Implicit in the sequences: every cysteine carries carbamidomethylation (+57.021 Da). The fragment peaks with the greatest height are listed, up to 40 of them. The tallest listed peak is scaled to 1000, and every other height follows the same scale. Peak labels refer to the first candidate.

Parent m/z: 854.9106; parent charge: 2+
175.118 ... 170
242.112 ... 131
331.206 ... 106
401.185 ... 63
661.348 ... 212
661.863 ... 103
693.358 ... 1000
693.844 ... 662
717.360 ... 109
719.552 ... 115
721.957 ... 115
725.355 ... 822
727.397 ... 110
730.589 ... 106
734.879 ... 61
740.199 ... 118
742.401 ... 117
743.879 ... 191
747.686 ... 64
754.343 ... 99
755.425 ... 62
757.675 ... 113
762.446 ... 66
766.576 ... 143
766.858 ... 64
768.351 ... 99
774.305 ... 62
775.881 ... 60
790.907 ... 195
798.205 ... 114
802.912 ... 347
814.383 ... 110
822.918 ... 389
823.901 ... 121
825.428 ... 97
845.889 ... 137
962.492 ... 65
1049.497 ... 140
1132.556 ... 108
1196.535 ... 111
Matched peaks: 175.118 -> y1, 331.206 -> y3, 825.428 -> y7, 962.492 -> y8, 1196.535 -> y10, 725.355 -> y13^2, 775.881 -> y14^2, 1132.556 -> y10-64, 743.879 -> y14-64^2, 766.858 -> y14-18^2, 242.112 -> b3-18, 845.889 -> parent-18^2, 401.185 -> PGVM(+15.99) internal
Shortlist: {"ASTPGVM(+15.99)SHSM(+15.99)IFGVR": "90%"}
PTMs: oxidation on M7 and oxidation on M11; Molecular formula: C72H117N21O23S2; Calculated monoisotopic mass: 1707.8073 Da; Error: -0.4 ppm; Organism: Bacillus subtilis; Precursor neutral mass: 1707.807 Da; Residues whose order the peaks leave open: A1-S2, P4-V6, M7-S8, S10-F13, G14-V15

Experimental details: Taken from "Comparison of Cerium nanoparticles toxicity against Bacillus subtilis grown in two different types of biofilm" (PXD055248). Sample: Bacillus subtilis. The sample: strain: NCIB3610. For digestion, trypsin was used. Source instrument: Q Exactive.